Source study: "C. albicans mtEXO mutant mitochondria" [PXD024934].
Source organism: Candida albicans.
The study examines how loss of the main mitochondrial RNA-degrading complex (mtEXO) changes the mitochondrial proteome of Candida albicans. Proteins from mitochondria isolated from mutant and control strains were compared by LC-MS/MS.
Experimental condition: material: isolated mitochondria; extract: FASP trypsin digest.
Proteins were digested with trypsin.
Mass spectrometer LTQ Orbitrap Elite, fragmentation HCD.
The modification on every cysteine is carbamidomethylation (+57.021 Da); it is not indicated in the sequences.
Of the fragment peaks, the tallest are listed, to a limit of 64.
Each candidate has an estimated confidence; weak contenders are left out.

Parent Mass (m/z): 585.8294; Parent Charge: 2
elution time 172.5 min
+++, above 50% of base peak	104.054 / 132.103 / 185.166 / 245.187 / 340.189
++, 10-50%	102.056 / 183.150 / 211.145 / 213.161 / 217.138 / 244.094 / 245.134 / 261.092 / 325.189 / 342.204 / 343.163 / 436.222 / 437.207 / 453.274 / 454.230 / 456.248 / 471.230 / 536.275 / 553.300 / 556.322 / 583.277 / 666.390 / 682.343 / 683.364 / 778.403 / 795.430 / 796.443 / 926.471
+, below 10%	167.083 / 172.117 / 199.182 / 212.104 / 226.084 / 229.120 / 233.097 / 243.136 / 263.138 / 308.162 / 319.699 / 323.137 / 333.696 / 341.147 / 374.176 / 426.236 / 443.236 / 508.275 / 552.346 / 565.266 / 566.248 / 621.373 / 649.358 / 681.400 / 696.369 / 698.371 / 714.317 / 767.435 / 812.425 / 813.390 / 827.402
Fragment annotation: imm. E (102.056), imm. M (104.054), y1 (132.103), internal PL-CO (183.150), a2 (185.166), internal PL (211.145), internal NP (212.104), b2 (213.161), internal ML-CO (217.138), internal EN-H2O (226.084), internal VE (229.120), internal EM-CO (233.097), internal LE (243.136), internal EN (244.094), internal ML (245.134), y2 (245.187), internal EM (261.092), internal ENP-H2O (323.137), internal NPL (325.189), internal PLE (340.189), internal ENP (341.147), b3 (342.204), internal VEN (343.163), internal LEM (374.176), internal ENPL (454.230), b4 (456.248), internal PLEM (471.230), b5-NH3 (536.275), b5 (553.300), b6-NH3 (649.358), b6 (666.390), a7 (767.435), b7-NH3 (778.403), b7 (795.430), y7-NH3 (812.425), b8 (926.471)
Suggested sequence: IVENPLEMLI
Certainty: confident, 99%
Molecular formula: C53H91N11O16S
Monoisotopic mass: 1169.6366 Da
Mass error: +6.5 ppm
Explained intensity: 79%
Backbone bonds with an ion: 8 of 9
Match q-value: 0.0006
From protein: Acetyltransferase component of pyruvate dehydrogenase complex (LAT1, Q5AGX8)
Residues: 468-477
Organism: Candida albicans
Stretches of unproven order: I1-V2